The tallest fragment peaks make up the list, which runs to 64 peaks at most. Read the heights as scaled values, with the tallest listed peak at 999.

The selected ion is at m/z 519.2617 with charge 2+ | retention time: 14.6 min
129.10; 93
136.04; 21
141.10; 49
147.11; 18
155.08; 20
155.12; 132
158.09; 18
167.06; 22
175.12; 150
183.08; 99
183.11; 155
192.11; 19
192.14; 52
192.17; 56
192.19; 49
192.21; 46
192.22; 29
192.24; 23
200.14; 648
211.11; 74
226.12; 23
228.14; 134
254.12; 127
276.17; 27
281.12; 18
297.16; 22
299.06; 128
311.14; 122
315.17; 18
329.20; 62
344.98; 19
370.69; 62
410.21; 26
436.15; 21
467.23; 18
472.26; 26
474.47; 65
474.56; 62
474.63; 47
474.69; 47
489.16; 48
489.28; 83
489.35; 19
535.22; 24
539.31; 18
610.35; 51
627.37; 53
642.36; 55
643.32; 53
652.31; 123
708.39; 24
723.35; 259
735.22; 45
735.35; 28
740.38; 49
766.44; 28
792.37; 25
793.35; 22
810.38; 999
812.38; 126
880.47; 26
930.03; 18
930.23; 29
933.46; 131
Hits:
#1 NLSAM(+31.99)NVTR: 90%
Modifications: dioxidation on M5
Molecular formula: C40H72N14O16S
Precursor mass error: +11.3 ppm
Source protein: Structure-specific endonuclease subunit SLX4 (SLX4, Q8IY92)
Location: 302-310
Observed mass: 1036.509 Da
Peak annotations:
129.10; 93 (?)
136.04; 21 (?)
141.10; 49 (?)
147.11; 18 (?)
155.08; 20 (?)
155.12; 132 (?)
158.09; 18 (y1-NH3)
167.06; 22 (?)
175.12; 150 (y1)
183.08; 99 (?)
183.11; 155 (?)
192.11; 19 (?)
192.14; 52 (?)
192.17; 56 (?)
192.19; 49 (?)
192.21; 46 (?)
192.22; 29 (?)
192.24; 23 (?)
200.14; 648 (a2)
211.11; 74 (b2-NH3)
226.12; 23 (?)
228.14; 134 (b2)
254.12; 127 (?)
276.17; 27 (y2)
281.12; 18 (?)
297.16; 22 (b3-H2O)
299.06; 128 (?)
311.14; 122 (?)
315.17; 18 (b3)
329.20; 62 (?)
344.98; 19 (?)
370.69; 62 (?)
410.21; 26 (?)
436.15; 21 (int(SAM(+31.99)N))
467.23; 18 (?)
472.26; 26 (y4-NH3)
474.47; 65 (?)
474.56; 62 (?)
474.63; 47 (?)
474.69; 47 (?)
489.16; 48 (?)
489.28; 83 (y4)
489.35; 19 (?)
535.22; 24 (?)
539.31; 18 (?)
610.35; 51 (?)
627.37; 53 (?)
642.36; 55 (?)
643.32; 53 (?)
652.31; 123 (y5)
708.39; 24 (?)
723.35; 259 (y6)
735.22; 45 (?)
735.35; 28 (?)
740.38; 49 (?)
766.44; 28 (?)
792.37; 25 (y7-H2O)
793.35; 22 (y7-NH3)
810.38; 999 (y7)
812.38; 126 (?)
880.47; 26 (?)
930.03; 18 (?)
930.23; 29 (?)
933.46; 131 (?)

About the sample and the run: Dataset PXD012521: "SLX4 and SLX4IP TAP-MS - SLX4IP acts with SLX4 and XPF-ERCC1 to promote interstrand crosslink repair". In terms of species, the sample is from Homo sapiens. Sample conditions: strain: HEK293T; material: cells; treatment: mitomycin C; dose: 100 ng/ml; time: 24 h; extract: tandem affinity purification (streptavidin and S-protein beads). Proteins were digested with trypsin. Peptides were fragmented with HCD and the spectra were recorded on Q Exactive.